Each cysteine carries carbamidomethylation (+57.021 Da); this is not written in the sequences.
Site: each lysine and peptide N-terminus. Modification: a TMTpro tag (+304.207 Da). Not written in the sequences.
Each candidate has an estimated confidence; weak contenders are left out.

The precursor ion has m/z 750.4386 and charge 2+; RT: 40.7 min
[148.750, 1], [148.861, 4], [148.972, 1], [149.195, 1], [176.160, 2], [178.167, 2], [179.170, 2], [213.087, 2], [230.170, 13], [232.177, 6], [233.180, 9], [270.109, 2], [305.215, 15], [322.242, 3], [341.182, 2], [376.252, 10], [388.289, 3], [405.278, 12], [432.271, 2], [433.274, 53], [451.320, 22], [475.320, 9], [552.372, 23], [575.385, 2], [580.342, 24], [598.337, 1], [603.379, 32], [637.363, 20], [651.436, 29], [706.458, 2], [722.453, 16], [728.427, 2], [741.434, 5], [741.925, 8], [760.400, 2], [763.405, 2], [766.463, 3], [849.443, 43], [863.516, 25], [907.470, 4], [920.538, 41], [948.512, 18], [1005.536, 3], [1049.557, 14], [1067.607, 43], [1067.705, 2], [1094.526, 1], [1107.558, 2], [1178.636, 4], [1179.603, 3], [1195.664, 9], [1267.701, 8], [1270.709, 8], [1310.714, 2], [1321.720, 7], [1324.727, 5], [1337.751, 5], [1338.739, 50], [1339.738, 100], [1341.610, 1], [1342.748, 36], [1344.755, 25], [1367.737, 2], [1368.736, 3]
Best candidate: QFGPDVTK
Posterior probability: 99%
Calculated monoisotopic mass: 1498.8641 Da
Backbone bonds with an ion: 7 of 7
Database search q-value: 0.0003
Observed mass: 1498.863 Da
Termini: one end was not made by the enzyme
Residues whose order the peaks leave open: none
Annotation: 433.274 is b1+ | 1067.607 is y7+ | 849.443 is b5+ | 920.538 is y6+ | 651.436 is y3+ | 863.516 is y5+ | 580.342 is b2+ | 552.372 is y2+ | 451.320 is y1+ | 637.363 is b3+ | 948.512 is b6+ | 305.215 is cleaved tag | 1049.557 is b7+ | 405.278 is a1+ | 741.925 is parent-NH3++ | 741.434 is parent-H2O++ | 766.463 is y4+ | 213.087 is internal PD | 270.109 is internal GPD

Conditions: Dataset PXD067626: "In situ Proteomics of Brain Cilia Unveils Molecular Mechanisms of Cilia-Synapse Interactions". Biological source: Mus musculus. Recorded for this sample: extract: streptavidin-enriched biotinylated proteins; fraction: fraction 6. Digestion of the proteins employed trypsin. These are HCD spectra.